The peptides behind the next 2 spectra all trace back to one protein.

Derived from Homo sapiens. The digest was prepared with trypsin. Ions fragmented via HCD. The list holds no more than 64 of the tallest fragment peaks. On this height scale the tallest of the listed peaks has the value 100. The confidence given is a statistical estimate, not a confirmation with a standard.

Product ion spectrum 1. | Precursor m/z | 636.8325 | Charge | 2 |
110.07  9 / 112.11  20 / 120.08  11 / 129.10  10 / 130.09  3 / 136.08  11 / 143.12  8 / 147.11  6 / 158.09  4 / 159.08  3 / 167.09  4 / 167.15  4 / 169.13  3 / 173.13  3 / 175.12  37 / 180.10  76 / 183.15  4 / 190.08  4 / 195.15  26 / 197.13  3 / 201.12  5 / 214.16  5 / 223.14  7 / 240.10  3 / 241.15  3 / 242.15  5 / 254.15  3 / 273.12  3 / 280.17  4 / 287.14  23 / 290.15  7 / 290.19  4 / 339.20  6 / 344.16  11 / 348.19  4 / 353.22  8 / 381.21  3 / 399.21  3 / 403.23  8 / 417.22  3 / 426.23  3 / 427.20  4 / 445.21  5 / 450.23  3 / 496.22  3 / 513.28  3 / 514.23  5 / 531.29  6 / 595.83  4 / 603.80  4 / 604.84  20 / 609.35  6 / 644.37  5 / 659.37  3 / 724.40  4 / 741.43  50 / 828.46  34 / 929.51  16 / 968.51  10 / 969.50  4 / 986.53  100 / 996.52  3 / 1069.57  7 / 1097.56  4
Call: [Acetyl]-IMGTSPLQIDR
Probability correct: 0.99
Annotation: y1 175.12; y2 290.15; y3 403.23; y4 531.29; y5 644.37; y6 741.43; y7 828.46; y8 929.51; y9 986.53; b2 287.14; b3 344.16; b4 445.21; y1-17 158.09; y2-17 273.12; y4-18 513.28; y6-17 724.40; y9-18 968.51; y9-17 969.50; b4-18 427.20; b5-18 514.23; a4 417.22; int(GT) 159.08; int(LQ-28) 214.16; int(LQ) 242.15; int(PLQ) 339.20; int(SPLQ) 426.23

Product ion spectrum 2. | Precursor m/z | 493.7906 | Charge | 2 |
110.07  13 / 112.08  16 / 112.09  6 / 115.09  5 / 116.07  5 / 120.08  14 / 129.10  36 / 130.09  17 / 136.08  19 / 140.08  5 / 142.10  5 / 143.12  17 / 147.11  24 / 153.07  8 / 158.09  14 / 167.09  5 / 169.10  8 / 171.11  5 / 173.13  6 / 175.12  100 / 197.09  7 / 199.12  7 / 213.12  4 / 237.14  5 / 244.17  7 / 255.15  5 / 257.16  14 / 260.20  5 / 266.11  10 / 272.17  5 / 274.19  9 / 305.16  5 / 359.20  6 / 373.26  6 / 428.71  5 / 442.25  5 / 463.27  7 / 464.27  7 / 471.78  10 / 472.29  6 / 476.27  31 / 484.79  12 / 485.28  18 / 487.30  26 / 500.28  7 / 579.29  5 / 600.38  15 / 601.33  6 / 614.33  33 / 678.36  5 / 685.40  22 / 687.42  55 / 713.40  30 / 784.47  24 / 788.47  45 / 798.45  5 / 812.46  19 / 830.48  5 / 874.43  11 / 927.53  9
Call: [Acetyl]-RTSINVVR
Probability correct: 0.99
Annotation: y1 175.12; y2 274.19; y3 373.26; y4 487.30; y5 600.38; y6 687.42; y7 788.47; b1 199.12; b4 500.28; b5 614.33; b6 713.40; b7 812.46; y1-17 158.09; y2-17 257.16; a2 272.17; a3 359.20; a4 472.29; a6 685.40; a7 784.47; p-18(2+) 484.79; p-17(2+) 485.28; R-17 immonium 112.09

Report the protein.
Carbamoyl-phosphate synthase [ammonia], mitochondrial (CPS1, P31327).

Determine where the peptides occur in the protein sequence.
RTSINVVR (682-689), IMGTSPLQIDR (1075-1085).

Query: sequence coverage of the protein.
Sequence coverage is 1% (19 of 1500 residues).